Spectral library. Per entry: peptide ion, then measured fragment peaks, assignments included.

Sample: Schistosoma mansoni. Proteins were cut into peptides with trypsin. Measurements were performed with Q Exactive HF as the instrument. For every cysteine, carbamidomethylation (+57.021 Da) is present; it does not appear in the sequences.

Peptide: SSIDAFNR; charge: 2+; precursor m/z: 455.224
> 69.070 = 29
> 72.081 = 131
> 74.061 = 33
> 80.602 = 19
> 80.605 = 27
> 80.608 = 29
> 80.611 = 15
> 80.615 = 13
> 80.625 = 13
> 84.045 = 267
> 84.081 = 102
> 86.097 = 1000 "imm(L/I)"
> 87.055 = 25 "imm(N)"
> 88.039 = 10 "imm(D)"
> 101.071 = 73
> 102.055 = 127
> 110.071 = 167
> 112.087 = 12 "imm(R-NH3)"
> 120.081 = 73 "imm(F)"
> 129.066 = 69
> 129.102 = 115
> 130.086 = 85
> 136.075 = 171
> 139.123 = 51
> 143.117 = 17
> 147.076 = 104 "a2"
> 147.112 = 145
> 157.061 = 14 "b2-H2O"
> 158.092 = 14 "y1-NH3"
> 173.128 = 80 "internal-SI-CO"
> 175.071 = 71 "b2"
> 175.119 = 110 "y1"
> 181.061 = 11
> 183.113 = 10 "internal-SI-H2O"
> 187.144 = 56
> 191.081 = 111
> 197.128 = 13
> 199.180 = 27
> 201.123 = 35 "internal-SI"
> 209.103 = 20
> 215.138 = 26
> 225.097 = 13
> 229.117 = 31 "internal-ID"
> 237.134 = 10
> 241.081 = 31
> 242.149 = 16
> 259.092 = 26
> 260.196 = 79
> 270.145 = 32 "b3-H2O"
> 272.135 = 33 "y2-NH3"
> 289.161 = 21 "y2"
> 317.175 = 28
> 322.154 = 69
> 324.166 = 10
> 372.176 = 13
> 373.280 = 16
> 417.188 = 13
> 419.204 = 28 "y3-NH3"
> 428.224 = 13
> 434.214 = 58
> 436.229 = 91 "y3"
> 437.251 = 12
> 445.181 = 27
> 446.235 = 359
> 462.209 = 183
> 484.312 = 19
> 490.239 = 24 "y4-NH3"
> 502.323 = 20
> 505.252 = 15
> 507.266 = 417 "y4"
> 516.220 = 17
> 533.245 = 190
> 561.260 = 58
> 572.292 = 12
> 576.288 = 13
> 587.257 = 14
> 604.283 = 153 "y5-H2O"
> 605.277 = 14
> 613.353 = 13
> 621.311 = 16
> 622.292 = 693 "y5"
> 631.367 = 47
> 633.371 = 12
> 654.345 = 10
> 695.337 = 41
> 732.332 = 11
> 735.376 = 131 "y6"
> 742.402 = 20
> 747.336 = 11
> 822.411 = 13 "y7"
Match confidence: 0.99

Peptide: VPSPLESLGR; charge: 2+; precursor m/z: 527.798
> 74.766 = 18
> 79.856 = 19
> 80.101 = 16
> 84.045 = 110 "imm(E-H2O)"
> 84.081 = 172
> 86.097 = 487 "imm(L/I)"
> 87.055 = 20
> 88.974 = 31
> 94.777 = 15
> 99.749 = 26
> 101.071 = 23
> 102.055 = 38 "imm(E)"
> 110.071 = 111
> 112.606 = 23
> 120.081 = 631
> 129.102 = 122
> 136.075 = 729
> 141.065 = 22
> 143.118 = 18
> 147.112 = 37
> 157.524 = 15
> 159.076 = 19
> 159.092 = 25
> 161.940 = 16
> 169.060 = 72
> 169.133 = 18 "a2"
> 170.562 = 17
> 175.119 = 234 "y1"
> 183.149 = 19
> 185.091 = 37
> 187.071 = 102
> 197.128 = 90 "b2"
> 200.139 = 17
> 200.193 = 33
> 201.123 = 33
> 207.113 = 17
> 207.591 = 16
> 211.144 = 27
> 225.389 = 20
> 238.242 = 26
> 243.132 = 18
> 272.884 = 19
> 283.144 = 44
> 294.127 = 20
> 303.387 = 33
> 307.664 = 21
> 315.176 = 30
> 346.837 = 23
> 361.118 = 23
> 368.229 = 48
> 385.254 = 1000
> 399.450 = 63
> 399.481 = 99
> 399.518 = 53
> 432.256 = 27 "y4"
> 500.283 = 49
> 557.302 = 535
> 561.297 = 29 "y5"
> 626.258 = 31
> 647.389 = 67
> 720.366 = 484
> 771.435 = 169 "y7"
> 829.453 = 41
> 845.450 = 68
> 858.467 = 107 "y8"
> 999.637 = 51
Match confidence: 0.98

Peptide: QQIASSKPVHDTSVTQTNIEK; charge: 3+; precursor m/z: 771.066
> 160.561 = 115
> 168.177 = 95
> 175.119 = 238
> 197.932 = 126
> 198.123 = 125 "internal-SK-H2O"
> 200.906 = 113
> 211.119 = 124
> 214.190 = 124
> 216.133 = 170 "internal-SK"
> 227.304 = 125
> 229.118 = 220
> 239.114 = 1000 "b2-H2O"
> 240.097 = 980 "b2-NH3"
> 253.093 = 188 "internal-HD"
> 257.124 = 435 "b2"
> 258.145 = 162 "y2-H2O"
> 276.155 = 155 "y2"
> 302.269 = 148
> 303.389 = 222
> 325.187 = 580
> 351.816 = 140
> 353.182 = 725 "b3-NH3"
> 354.138 = 163 "internal-HDT"
> 401.475 = 221
> 401.501 = 369
> 401.575 = 152
> 402.104 = 175
> 424.220 = 265 "b4-NH3"
> 441.176 = 163
> 457.998 = 157
> 503.283 = 376 "y4"
> 506.366 = 178
> 535.313 = 156
> 558.290 = 178
> 604.328 = 159 "y5"
> 647.746 = 177
> 649.003 = 164
> 707.681 = 180
> 833.437 = 552 "y7"
> 932.499 = 370 "y8"
> 1019.531 = 298 "y9"
> 1120.581 = 461 "y10"
> 1235.616 = 556 "y11"
> 1372.667 = 291 "y12"
> 1568.778 = 442 "y14"
> 1605.886 = 377
> 1606.103 = 820
> 1606.766 = 322
> 2279.884 = 441
Match confidence: 0.99

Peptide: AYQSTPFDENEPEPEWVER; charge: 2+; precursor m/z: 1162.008
> 171.077 = 16
> 175.119 = 59 "y1"
> 175.833 = 12
> 197.880 = 145
> 198.087 = 38
> 204.086 = 21
> 207.112 = 102 "a2"
> 235.107 = 62 "b2"
> 245.128 = 22 "internal-PF"
> 256.200 = 12
> 281.124 = 23
> 285.886 = 15
> 292.128 = 27 "internal-YQ"
> 299.134 = 37
> 304.160 = 32 "y2"
> 333.878 = 13
> 360.154 = 96 "internal-PFD"
> 361.150 = 13
> 363.166 = 71 "b3"
> 401.809 = 16
> 401.844 = 42
> 401.896 = 19
> 403.229 = 37 "y3"
> 419.191 = 35
> 432.188 = 55 "b4-H2O"
> 450.198 = 15 "b4"
> 461.203 = 19 "internal-TPFD"
> 489.197 = 28 "internal-PFDE"
> 570.303 = 16
> 588.261 = 20
> 589.310 = 81 "y4"
> 715.256 = 24
> 732.282 = 25 "internal-PFDENE"
> 815.400 = 420 "y6"
> 966.521 = 24
> 1002.849 = 22
> 1041.498 = 586 "y8"
> 1128.453 = 26
> 1142.460 = 26
> 1170.535 = 85 "y9"
> 1284.581 = 151 "y10"
> 1340.856 = 30
> 1369.613 = 29
> 1413.625 = 114 "y11"
> 1528.654 = 102 "y12"
> 1607.236 = 41
> 1607.490 = 66
> 1625.283 = 33
> 1772.769 = 1000 "y14"
> 1959.844 = 71
Match confidence: 0.99

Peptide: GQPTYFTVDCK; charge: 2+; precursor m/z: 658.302
> 96.045 = 29
> 102.055 = 30
> 110.071 = 106
> 124.039 = 36
> 127.087 = 70
> 129.066 = 358
> 129.102 = 183 "y1-H2O"
> 130.086 = 116 "y1-NH3"
> 133.043 = 80 "imm(C(cam))"
> 136.075 = 245 "imm(Y)"
> 141.066 = 143
> 142.123 = 30
> 147.113 = 189 "y1"
> 152.034 = 274
> 155.081 = 74
> 158.092 = 73 "a2"
> 169.060 = 546 "b2-NH3"
> 171.113 = 371 "internal-PT-CO"
> 181.097 = 265 "internal-PT-H2O"
> 186.087 = 480 "b2"
> 187.144 = 91
> 197.128 = 107
> 199.107 = 351 "internal-PT"
> 215.139 = 276
> 219.114 = 37
> 223.155 = 31
> 225.123 = 61
> 237.123 = 71
> 257.160 = 52
> 258.144 = 103
> 275.171 = 39
> 283.144 = 85 "internal-YF-CO"
> 289.133 = 77 "y2-H2O"
> 290.117 = 71 "y2-NH3"
> 307.143 = 913 "y2"
> 311.139 = 36 "internal-YF"
> 333.176 = 31
> 344.160 = 200 "internal-PTY-H2O"
> 362.169 = 157 "internal-PTY"
> 394.176 = 70 "internal-TYF-H2O"
> 395.198 = 35
> 395.232 = 35
> 395.262 = 54
> 412.186 = 70 "internal-TYF"
> 422.169 = 406 "y3"
> 456.165 = 82
> 458.298 = 108
> 463.218 = 50 "internal-FTVD"
> 475.289 = 27
> 481.245 = 104
> 491.229 = 27
> 493.246 = 41
> 495.225 = 37
> 509.241 = 68 "internal-PTYF"
> 521.237 = 324 "y4"
> 526.265 = 37
> 532.309 = 151
> 541.254 = 46
> 550.262 = 36
> 569.251 = 88
> 592.277 = 150
> 604.275 = 44 "y5-H2O"
> 610.285 = 39 "internal-PTYFT"
> 622.285 = 707 "y5"
> 626.281 = 27
> 652.286 = 32
> 663.344 = 90
> 680.281 = 242
> 681.365 = 28
> 682.334 = 44
> 691.346 = 83
> 692.338 = 227
> 727.344 = 43
> 751.344 = 86 "y6-H2O"
> 753.376 = 29
> 763.374 = 136
> 765.371 = 66
> 769.353 = 810 "y6"
> 793.364 = 359
> 806.374 = 42
> 811.378 = 33
> 824.382 = 256
> 860.391 = 32
> 877.417 = 70
> 906.452 = 246
> 921.431 = 65
> 924.461 = 42
> 932.416 = 1000 "y7"
> 977.489 = 104
> 978.473 = 99
> 1015.453 = 48 "y8-H2O"
> 1033.465 = 726 "y8"
> 1036.454 = 183
> 1043.449 = 257
> 1049.509 = 38
> 1100.446 = 52
> 1112.510 = 155 "y9-H2O"
> 1130.516 = 856 "y9"
> 1137.503 = 36
> 1162.594 = 48
Match confidence: 0.99